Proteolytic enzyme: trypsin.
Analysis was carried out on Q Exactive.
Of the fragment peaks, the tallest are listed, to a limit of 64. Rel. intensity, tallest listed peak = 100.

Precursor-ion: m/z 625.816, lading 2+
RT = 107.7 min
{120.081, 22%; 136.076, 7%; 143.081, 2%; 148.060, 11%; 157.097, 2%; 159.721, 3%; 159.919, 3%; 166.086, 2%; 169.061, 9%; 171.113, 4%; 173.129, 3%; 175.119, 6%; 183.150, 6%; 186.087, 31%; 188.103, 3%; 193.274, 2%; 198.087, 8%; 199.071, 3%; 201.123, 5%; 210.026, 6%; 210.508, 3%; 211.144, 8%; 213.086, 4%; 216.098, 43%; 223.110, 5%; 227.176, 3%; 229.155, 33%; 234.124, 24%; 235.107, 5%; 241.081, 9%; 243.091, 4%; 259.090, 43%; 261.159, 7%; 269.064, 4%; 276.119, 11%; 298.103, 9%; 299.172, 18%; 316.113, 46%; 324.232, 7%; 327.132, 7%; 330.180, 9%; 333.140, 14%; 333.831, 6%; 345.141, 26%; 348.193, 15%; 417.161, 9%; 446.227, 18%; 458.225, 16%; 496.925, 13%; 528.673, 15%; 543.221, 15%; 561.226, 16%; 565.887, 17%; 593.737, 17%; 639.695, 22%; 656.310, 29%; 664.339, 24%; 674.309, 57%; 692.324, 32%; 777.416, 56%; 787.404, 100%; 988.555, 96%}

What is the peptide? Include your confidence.
NTEISFILGQE
Probability: 0.99
Lower-ranked matches: none in contention

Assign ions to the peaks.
{"immonium F": 120.081, "y1+": 148.060, "internal-LG": 171.113, "internal-IS-CO": 173.129, "internal-GQ": 186.087, "a2+": 188.103, "b2-H2O+": 198.087, "b2-NH3+": 199.071, "internal-IS": 201.123, "b2+": 216.098, "internal-IL": 227.176, "internal-SF": 235.107, "y2-NH3+": 259.090, "internal-FI": 261.159, "y2+": 276.119, "internal-LGQ": 299.172, "y3-NH3+": 316.113, "b3-H2O+": 327.132, "internal-ISF-H2O": 330.180, "y3+": 333.140, "b3+": 345.141, "internal-ISF": 348.193, "y4+": 446.227, "b4+": 458.225, "b6-H2O+": 674.309, "b6+": 692.324, "b7-H2O+": 787.404}

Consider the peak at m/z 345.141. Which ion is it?
The ion b3+ accounts for m/z 345.141: the first 3 residues (NTE), charge 1+.

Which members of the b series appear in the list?
b2, b3, b4 and b6.

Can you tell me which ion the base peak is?
Ion b7-H2O+ is the peak at m/z 787.404: the first 7 residues (NTEISFI), charge 1+ after loss of water.